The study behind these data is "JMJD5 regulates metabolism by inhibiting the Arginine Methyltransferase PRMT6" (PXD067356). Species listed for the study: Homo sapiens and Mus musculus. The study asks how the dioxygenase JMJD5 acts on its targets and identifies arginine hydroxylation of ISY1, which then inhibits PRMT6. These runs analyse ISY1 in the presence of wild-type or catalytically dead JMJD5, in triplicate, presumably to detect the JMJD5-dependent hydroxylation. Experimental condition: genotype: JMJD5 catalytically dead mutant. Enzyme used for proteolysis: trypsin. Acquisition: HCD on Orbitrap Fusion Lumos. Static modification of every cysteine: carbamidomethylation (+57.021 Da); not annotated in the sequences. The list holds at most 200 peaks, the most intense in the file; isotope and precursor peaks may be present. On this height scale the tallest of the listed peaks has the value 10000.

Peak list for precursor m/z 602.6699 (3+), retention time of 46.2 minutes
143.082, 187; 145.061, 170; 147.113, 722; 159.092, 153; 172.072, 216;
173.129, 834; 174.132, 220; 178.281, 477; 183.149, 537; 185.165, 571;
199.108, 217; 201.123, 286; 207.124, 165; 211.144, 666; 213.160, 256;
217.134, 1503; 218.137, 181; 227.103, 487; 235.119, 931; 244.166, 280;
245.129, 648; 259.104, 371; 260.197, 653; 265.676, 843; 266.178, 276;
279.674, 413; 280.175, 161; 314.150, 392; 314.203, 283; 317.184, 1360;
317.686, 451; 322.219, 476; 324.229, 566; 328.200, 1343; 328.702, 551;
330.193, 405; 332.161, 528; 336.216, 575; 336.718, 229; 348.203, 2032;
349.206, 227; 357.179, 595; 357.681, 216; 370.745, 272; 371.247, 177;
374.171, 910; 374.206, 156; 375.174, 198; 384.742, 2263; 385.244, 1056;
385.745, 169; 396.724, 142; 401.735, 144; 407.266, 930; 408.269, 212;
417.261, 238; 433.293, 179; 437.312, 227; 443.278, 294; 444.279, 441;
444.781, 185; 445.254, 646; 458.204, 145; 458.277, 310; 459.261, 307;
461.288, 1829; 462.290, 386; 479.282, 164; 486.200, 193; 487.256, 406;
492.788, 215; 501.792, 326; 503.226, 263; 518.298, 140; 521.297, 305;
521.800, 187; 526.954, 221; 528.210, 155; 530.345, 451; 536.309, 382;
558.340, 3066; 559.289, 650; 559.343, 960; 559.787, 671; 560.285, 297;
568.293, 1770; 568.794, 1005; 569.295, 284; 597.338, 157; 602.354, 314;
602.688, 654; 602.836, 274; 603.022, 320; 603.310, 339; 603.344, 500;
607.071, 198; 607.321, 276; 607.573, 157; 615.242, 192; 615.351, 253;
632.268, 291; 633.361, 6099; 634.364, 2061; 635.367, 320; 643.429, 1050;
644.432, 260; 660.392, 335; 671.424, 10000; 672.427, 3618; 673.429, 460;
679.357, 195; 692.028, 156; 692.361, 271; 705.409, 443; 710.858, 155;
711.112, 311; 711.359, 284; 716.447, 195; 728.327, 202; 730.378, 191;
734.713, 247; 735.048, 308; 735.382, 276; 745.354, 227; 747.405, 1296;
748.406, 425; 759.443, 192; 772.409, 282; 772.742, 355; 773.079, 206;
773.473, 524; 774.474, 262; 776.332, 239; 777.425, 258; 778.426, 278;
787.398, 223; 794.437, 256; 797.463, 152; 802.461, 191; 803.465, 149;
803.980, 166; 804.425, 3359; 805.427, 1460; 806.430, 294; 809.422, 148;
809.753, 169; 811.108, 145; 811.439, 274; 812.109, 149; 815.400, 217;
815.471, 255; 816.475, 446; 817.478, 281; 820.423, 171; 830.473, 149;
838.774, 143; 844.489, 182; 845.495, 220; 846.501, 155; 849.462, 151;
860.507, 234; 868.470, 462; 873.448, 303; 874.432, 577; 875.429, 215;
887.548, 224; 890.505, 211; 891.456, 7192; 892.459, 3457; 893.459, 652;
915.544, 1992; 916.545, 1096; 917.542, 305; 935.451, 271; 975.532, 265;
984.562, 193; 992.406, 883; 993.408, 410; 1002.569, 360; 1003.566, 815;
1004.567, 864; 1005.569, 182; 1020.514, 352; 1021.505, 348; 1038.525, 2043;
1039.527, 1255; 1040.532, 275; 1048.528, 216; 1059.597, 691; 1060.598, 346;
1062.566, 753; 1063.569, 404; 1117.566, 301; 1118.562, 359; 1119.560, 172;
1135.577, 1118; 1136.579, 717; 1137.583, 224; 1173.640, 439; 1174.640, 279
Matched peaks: 147.113 = y1; 260.197 = y2; 407.266 = y3; 536.309 = y4; 633.361 = y5; 317.184 = y5++; 747.405 = y6; 374.206 = y6++; 804.425 = y7; 891.456 = y8; 1038.525 = y9; 1135.577 = y10; 568.293 = y10++; 211.144 = b2; 348.203 = b3; 445.254 = b4; 558.340 = b5; 279.674 = b5++; 671.424 = b6; 336.216 = b6++; 384.742 = b7++; 915.544 = b8; 458.277 = b8++; 1002.569 = b9; 501.792 = b9++; 1059.597 = b10; 1173.640 = b11; 518.298 = y4-H2O; 615.351 = y5-H2O; 730.378 = y6-NH3; 787.398 = y7-NH3; 873.448 = y8-H2O; 874.432 = y8-NH3; 1020.514 = y9-H2O; 1021.505 = y9-NH3; 1117.566 = y10-H2O; 1118.562 = y10-NH3; 559.289 = y10-H2O++; 330.193 = b3-H2O; 984.562 = b9-H2O; 492.788 = b9-H2O++; 521.297 = b10-H2O++; 183.149 = a2; 417.261 = a4; 530.345 = a5; 643.429 = a6; 887.548 = a8; 145.061 = internal SG; 172.072 = internal GN; 199.108 = internal PE-CO; 207.124 = internal PH-CO; 217.134 = internal PF-CO; 227.103 = internal PE; 235.119 = internal PH; 245.129 = internal PF; 259.104 = internal SGN; 314.150 = internal PFS-H2O; 324.229 = internal PIL; 332.161 = internal PFS; 374.171 = internal PEF; 461.288 = internal HPIL; 487.256 = internal PEFL; 503.226 = internal PFSGN; 218.137 = internal PF-CO iso1; 280.175 = b5++ iso1; 317.686 = y5++ iso1; 336.718 = b6++ iso1; 349.206 = b3 iso1; 375.174 = internal PEF iso1; 385.244 = b7++ iso1; 385.745 = b7++ iso2; 408.269 = y3 iso1; 462.290 = internal HPIL iso1; 521.800 = b10-H2O++ iso1; 559.343 = b5 iso1; 559.787 = y10-H2O++ iso1; 560.285 = y10-H2O++ iso2; 568.794 = y10++ iso1; 569.295 = y10++ iso2; 634.364 = y5 iso1; 635.367 = y5 iso2; 644.432 = a6 iso1; 672.427 = b6 iso1; 673.429 = b6 iso2; 748.406 = y6 iso1; 805.427 = y7 iso1; 806.430 = y7 iso2; 875.429 = y8-NH3 iso1; 892.459 = y8 iso1; 893.459 = y8 iso2; 916.545 = b8 iso1; 917.542 = b8 iso2; 1039.527 = y9 iso1; 1040.532 = y9 iso2; 1060.598 = b10 iso1; 1119.560 = y10-NH3 iso1; 1136.579 = y10 iso1; 1137.583 = y10 iso2; 1174.640 = b11 iso1
Candidate peptides:
#1 LPHPILPFSGNPEFLK	99%
Modified residues: none; Elemental formula: C88H132N20O21; Calculated mass: 1804.9876 Da; Mass error: +0.2 ppm; Intensity explained: 75%; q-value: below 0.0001; Source protein: FYVE, RhoGEF and PH domain-containing protein 6 (FGD6, Q6ZV73); Residues: 569-584; Neutral mass: 1804.988 Da